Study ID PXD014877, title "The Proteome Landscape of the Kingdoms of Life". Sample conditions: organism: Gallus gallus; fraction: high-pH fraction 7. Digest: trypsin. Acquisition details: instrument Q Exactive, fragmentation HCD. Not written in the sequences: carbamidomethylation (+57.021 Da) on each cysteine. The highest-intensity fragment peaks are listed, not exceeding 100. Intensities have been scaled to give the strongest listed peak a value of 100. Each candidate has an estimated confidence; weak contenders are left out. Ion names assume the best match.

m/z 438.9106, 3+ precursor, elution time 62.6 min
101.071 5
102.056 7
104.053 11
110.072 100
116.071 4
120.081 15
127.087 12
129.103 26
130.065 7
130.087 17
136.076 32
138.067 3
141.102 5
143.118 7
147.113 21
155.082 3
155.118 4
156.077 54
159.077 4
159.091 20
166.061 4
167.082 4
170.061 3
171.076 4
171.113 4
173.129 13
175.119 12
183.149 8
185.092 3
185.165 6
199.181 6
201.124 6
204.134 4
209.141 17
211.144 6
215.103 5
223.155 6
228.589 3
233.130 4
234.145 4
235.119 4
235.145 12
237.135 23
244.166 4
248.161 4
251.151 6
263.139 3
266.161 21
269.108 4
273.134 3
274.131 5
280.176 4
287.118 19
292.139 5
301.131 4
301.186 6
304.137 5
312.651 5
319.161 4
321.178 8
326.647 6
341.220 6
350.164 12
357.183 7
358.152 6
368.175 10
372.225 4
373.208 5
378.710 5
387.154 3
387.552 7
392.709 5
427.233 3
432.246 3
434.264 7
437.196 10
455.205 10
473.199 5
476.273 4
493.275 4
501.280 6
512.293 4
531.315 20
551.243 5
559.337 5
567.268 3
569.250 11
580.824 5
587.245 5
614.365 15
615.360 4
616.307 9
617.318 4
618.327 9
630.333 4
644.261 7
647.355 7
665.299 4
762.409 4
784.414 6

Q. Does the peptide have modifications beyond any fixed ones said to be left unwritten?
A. None.

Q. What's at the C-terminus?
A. K = lysine.

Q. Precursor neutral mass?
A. In daltons, 1313.710, from (m/z − 1.00728) × 3.

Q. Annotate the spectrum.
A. [(110.072, "imm H"), (129.103, "y1-H2O"), (147.113, "y1"), (266.161, "y5 2+"), (531.315, "y5"), (130.087, "y1-NH3"), (127.087, "a2"), (321.178, "y3"), (647.355, "b6"), (434.264, "y4"), (387.552, "y10 3+"), (102.056, "imm E"), (784.414, "b7"), (274.131, "b3-H2O"), (580.824, "y10 2+"), (392.709, "b7 2+"), (292.139, "b3"), (493.275, "int. HLLE"), (234.145, "y2"), (512.293, "y9 2+"), (155.082, "b2")]

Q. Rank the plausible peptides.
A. GPHLLEHPLSSK, 99%